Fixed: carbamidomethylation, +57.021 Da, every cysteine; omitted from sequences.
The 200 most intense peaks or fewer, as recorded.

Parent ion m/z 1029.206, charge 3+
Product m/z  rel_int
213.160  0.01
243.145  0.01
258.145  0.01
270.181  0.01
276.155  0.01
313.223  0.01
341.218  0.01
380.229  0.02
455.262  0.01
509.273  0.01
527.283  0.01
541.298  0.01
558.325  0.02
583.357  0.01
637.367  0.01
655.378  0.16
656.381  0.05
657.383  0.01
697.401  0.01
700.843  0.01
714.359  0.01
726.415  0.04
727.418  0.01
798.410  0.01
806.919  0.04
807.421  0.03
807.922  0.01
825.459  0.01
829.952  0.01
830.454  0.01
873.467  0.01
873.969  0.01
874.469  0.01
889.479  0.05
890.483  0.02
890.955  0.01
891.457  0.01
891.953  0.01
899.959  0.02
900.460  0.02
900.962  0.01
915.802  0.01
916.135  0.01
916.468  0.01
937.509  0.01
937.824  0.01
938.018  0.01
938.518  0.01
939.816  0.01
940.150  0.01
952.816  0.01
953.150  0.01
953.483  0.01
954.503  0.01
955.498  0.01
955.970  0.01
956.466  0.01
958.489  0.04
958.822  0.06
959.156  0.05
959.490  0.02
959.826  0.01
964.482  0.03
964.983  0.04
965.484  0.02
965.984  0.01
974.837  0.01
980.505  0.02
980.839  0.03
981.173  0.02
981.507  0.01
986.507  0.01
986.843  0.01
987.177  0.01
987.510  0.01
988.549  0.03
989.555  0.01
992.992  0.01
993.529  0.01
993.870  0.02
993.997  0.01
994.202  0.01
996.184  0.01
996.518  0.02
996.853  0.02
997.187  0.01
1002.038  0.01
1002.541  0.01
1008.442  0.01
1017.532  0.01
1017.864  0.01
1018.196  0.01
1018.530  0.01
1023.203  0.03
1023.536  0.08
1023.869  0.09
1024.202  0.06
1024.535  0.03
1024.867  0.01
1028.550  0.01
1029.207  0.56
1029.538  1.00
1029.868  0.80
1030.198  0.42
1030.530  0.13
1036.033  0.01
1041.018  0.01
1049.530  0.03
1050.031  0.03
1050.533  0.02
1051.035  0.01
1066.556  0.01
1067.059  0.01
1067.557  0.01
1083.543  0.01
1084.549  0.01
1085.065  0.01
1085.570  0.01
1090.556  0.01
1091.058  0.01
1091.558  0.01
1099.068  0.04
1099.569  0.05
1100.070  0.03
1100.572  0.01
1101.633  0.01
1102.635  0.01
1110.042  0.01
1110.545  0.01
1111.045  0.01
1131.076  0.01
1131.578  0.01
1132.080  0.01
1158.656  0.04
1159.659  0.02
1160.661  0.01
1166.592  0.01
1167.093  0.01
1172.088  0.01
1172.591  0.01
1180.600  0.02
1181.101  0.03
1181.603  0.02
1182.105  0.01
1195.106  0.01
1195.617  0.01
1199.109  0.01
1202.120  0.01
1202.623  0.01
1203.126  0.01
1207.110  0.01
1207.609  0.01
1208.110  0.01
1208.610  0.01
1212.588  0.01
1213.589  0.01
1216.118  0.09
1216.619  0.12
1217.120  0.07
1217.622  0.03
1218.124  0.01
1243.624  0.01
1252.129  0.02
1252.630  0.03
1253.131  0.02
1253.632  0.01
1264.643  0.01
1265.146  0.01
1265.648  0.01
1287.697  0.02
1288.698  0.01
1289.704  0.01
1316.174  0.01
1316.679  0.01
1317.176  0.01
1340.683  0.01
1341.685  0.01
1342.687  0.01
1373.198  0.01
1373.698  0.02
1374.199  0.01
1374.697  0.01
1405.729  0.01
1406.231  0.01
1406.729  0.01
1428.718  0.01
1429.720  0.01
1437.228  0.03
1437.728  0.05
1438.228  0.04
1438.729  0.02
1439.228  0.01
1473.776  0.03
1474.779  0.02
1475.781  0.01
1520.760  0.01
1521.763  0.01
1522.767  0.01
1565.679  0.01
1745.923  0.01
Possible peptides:
#1 VIGANKNQEEEKSGKWEGLVYAPPGKEK - 99%
Modifications: none | Molecular formula: C137H217N37O44 | Monoisotopic mass: 3084.5880 Da | Share of listed intensity explained: 91% | Bond coverage: 23 of 27 | Source protein: Thyroid hormone receptor-associated protein 3 (THRAP3, Q9Y2W1) | Protein positions: 456-483
Peak assignments: {"213.160": "b2", "243.145": "int. NK", "258.145": "y2-H2O", "270.181": "b3", "276.155": "y2", "313.223": "a4", "341.218": "b4", "380.229": "int. PPGK", "455.262": "b5", "509.273": "int. PPGKE", "541.298": "y5-NH3", "558.325": "y5", "583.357": "b6", "637.367": "y6-H2O", "655.378": "y6", "656.381": "y6 13C", "657.383": "y6 13C2", "697.401": "b7", "714.359": "b13++", "726.415": "y7", "727.418": "y7 13C", "798.410": "b15-NH3++", "806.919": "b15++", "807.421": "b15++ 13C", "807.922": "b15++ 13C2", "825.459": "b8", "829.952": "y15++", "830.454": "y15++ 13C", "873.467": "y16++", "873.969": "y16++ 13C", "874.469": "y16++ 13C2", "889.479": "y8", "890.483": "y8 13C", "890.955": "b16-H2O++", "891.457": "b16-H2O++ 13C", "891.953": "b16-H2O++ 13C2", "899.959": "b16++", "900.460": "b16++ 13C", "900.962": "b16++ 13C2", "937.509": "y17++", "938.018": "y17++ 13C", "938.518": "y17++ 13C2", "954.503": "b9", "955.970": "b17-NH3++", "956.466": "b17-NH3++ 13C", "958.489": "y26+++", "958.822": "y26+++ 13C", "959.156": "y26+++ 13C2", "959.490": "y26+++ 13C3", "964.482": "b17++", "964.983": "b17++ 13C", "965.484": "b17++ 13C2", "965.984": "b17++ 13C3", "988.549": "y9", "989.555": "y9 13C", "992.992": "b18++", "993.529": "y18-NH3++", "996.184": "y27+++", "996.518": "y27+++ 13C", "996.853": "y27+++ 13C2", "997.187": "y27+++ 13C3", "1002.038": "y18++", "1002.541": "y18++ 13C", "1023.203": "parent-H2O+++", "1023.536": "parent-NH3+++", "1023.869": "parent-NH3+++ 13C", "1024.202": "parent-NH3+++ 13C2", "1024.535": "parent-NH3+++ 13C3", "1029.207": "parent+++", "1029.538": "parent+++ 13C", "1029.868": "parent+++ 13C2", "1030.198": "parent+++ 13C3", "1041.018": "b19-NH3++", "1049.530": "b19++", "1050.031": "b19++ 13C", "1050.533": "b19++ 13C2", "1051.035": "b19++ 13C3", "1066.556": "y19++", "1067.059": "y19++ 13C", "1067.557": "y19++ 13C2", "1083.543": "b10", "1084.549": "b10 13C", "1090.556": "b20-NH3++", "1091.058": "b20-NH3++ 13C", "1091.558": "b20-NH3++ 13C2", "1099.068": "b20++", "1099.569": "b20++ 13C", "1100.070": "b20++ 13C2", "1100.572": "b20++ 13C3", "1101.633": "y10", "1102.635": "y10 13C", "1131.076": "y20++", "1131.578": "y20++ 13C", "1132.080": "y20++ 13C2", "1158.656": "y11", "1159.659": "y11 13C", "1160.661": "y11 13C2", "1172.088": "b21-NH3++", "1172.591": "b21-NH3++ 13C", "1180.600": "b21++", "1181.101": "b21++ 13C", "1181.603": "b21++ 13C2", "1182.105": "b21++ 13C3", "1195.106": "y21++", "1195.617": "y21++ 13C", "1207.110": "b22-H2O++", "1207.609": "b22-NH3++", "1208.110": "b22-NH3++ 13C", "1208.610": "b22-NH3++ 13C2", "1212.588": "b11", "1213.589": "b11 13C", "1216.118": "b22++", "1216.619": "b22++ 13C", "1217.120": "b22++ 13C2", "1217.622": "b22++ 13C3", "1243.624": "y22-NH3++", "1252.129": "y22++", "1252.630": "y22++ 13C", "1253.131": "y22++ 13C2", "1253.632": "y22++ 13C3", "1264.643": "b23++", "1265.146": "b23++ 13C", "1265.648": "b23++ 13C2", "1287.697": "y12", "1288.698": "y12 13C", "1289.704": "y12 13C2", "1316.174": "y23++", "1316.679": "y23++ 13C", "1317.176": "y23++ 13C2", "1340.683": "b12", "1341.685": "b12 13C", "1342.687": "b12 13C2", "1373.198": "y24++", "1373.698": "y24++ 13C", "1374.199": "y24++ 13C2", "1374.697": "y24++ 13C3", "1405.729": "b26++", "1406.231": "b26++ 13C", "1406.729": "b26++ 13C2", "1428.718": "y26-NH3++", "1437.228": "y26++", "1437.728": "y26++ 13C", "1438.228": "y26++ 13C2", "1438.729": "y26++ 13C3", "1473.776": "y13", "1474.779": "y13 13C", "1475.781": "y13 13C2", "1745.923": "y16"}

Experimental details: The sample was sourced from Homo sapiens. Sample details: strain: HEK293T; material: cells; treatment: control immunoprecipitation. Protein digestion was performed with trypsin. Fragmentation | HCD.